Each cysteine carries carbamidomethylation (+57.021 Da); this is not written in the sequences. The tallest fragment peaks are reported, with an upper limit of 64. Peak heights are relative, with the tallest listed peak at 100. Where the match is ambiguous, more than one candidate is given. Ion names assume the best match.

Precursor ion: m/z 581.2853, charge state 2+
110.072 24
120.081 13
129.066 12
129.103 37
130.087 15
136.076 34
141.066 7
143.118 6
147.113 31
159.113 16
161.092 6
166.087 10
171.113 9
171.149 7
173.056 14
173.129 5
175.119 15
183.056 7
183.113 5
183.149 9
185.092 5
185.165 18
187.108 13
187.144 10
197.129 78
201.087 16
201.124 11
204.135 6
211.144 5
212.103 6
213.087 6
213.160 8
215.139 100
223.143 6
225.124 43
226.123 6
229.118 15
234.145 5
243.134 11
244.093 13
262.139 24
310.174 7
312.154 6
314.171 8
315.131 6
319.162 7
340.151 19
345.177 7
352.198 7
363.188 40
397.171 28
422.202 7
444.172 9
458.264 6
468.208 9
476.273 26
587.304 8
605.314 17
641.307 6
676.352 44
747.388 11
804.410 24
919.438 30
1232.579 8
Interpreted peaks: a2 (215.14); y6 (676.35); b2-H2O (225.12); y3 (363.19); y1-H2O (129.10); y1 (147.11); y9 (919.44); b4-H2O (397.17); y4 (476.27); y2 (262.14); y8 (804.41); b3-H2O (340.15); y5 (605.31); int(AE) (201.09); y1-NH3 (130.09); int(LD) (229.12); int(DG) (173.06); int(DGA) (244.09); int(GA) (129.07); int(LD-CO) (201.12); b2 (243.13); y7 (747.39); b5-H2O (468.21); int(AEL) (314.17); y5-H2O (587.30); y3-H2O (345.18); y4-H2O (458.26); int(DGAA) (315.13)
ID: ELDGAAELTDK (almost certain)
Mods: none
Elemental formula: C48H80N12O21
Explained intensity: 61%
Backbone bonds with an ion: 9 of 10
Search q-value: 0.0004
Measured neutral mass: 1160.556 Da
Residues the ladder does not order: E1-L2

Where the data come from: Species in the dataset: Spodoptera frugiperda and Trichoplusia ni. Sample details: strain: Sf21; material: cells; extract: tryptic peptides, high pH reversed-phase prefractionated; method: MaxQuant Andromeda peak list, HCD FTMS. The proteins underwent trypsin digestion. Charge deconvolution was applied to those fragments whose charge was readable.